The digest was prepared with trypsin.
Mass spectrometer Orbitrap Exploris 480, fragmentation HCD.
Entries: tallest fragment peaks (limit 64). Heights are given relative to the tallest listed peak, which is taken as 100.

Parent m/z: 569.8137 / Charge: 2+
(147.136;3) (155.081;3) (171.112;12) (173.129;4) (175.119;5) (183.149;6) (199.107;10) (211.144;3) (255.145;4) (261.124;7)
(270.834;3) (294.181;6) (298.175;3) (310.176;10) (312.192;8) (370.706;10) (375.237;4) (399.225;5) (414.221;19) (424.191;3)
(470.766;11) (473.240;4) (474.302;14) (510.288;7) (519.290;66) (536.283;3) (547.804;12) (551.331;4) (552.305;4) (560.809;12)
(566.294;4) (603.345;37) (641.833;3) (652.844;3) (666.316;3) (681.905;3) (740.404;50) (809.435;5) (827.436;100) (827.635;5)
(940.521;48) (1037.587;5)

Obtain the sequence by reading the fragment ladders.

Converting the precursor at m/z 569.8137 (2+) to neutral mass gives 1137.613 Da.

The y series goes from the C-terminus, and its starting value is water plus a proton (19.018):
y1 175.119: +156.101 = R
y3 375.237: +200.118 = maybe L/I + S, or T + V; order not shown
y4 474.302: +99.065 = V
y5 603.345: +129.043 = E
y6 740.404: +137.059 = H
y7 827.436: +87.032 = S
y8 940.521: +113.085 = L/I
Final y -> MH+: 198.10 = maybe P + T; order not shown

The b ladder begins at 1.007 (a proton) and is read from the N-terminus:
b2 199.107: +198.100 = maybe P + T; order not shown
b3 312.192: +113.085 = L/I
b4 399.225: +87.033 = S
b5 536.283: +137.058 = H

So far the sequence reads (198.100 Da)LSHEV(200.118 Da)R, with masses in place of the unread parts. Any L could be I.

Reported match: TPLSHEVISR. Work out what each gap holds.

The gap of 198.100 is TP, calculated 198.100.
The gap of 200.118 is IS, calculated 200.116.
Whole peptide: calculated 1137.614 Da, measured 1137.613.

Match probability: 99%
What each peak is: 175.119 -> y1; 375.237 -> y3; 474.302 -> y4; 603.345 -> y5; 740.404 -> y6; 370.706 -> y6^2; 827.436 -> y7; 414.221 -> y7^2; 940.521 -> y8; 470.766 -> y8^2; 519.290 -> y9^2; 199.107 -> b2; 312.192 -> b3; 399.225 -> b4; 536.283 -> b5; 510.288 -> y9-H2O^2; 294.181 -> b3-H2O; 171.112 -> a2; 560.809 -> precursor-H2O^2; 183.149 -> internal PL-CO; 211.144 -> internal PL; 298.175 -> internal PLS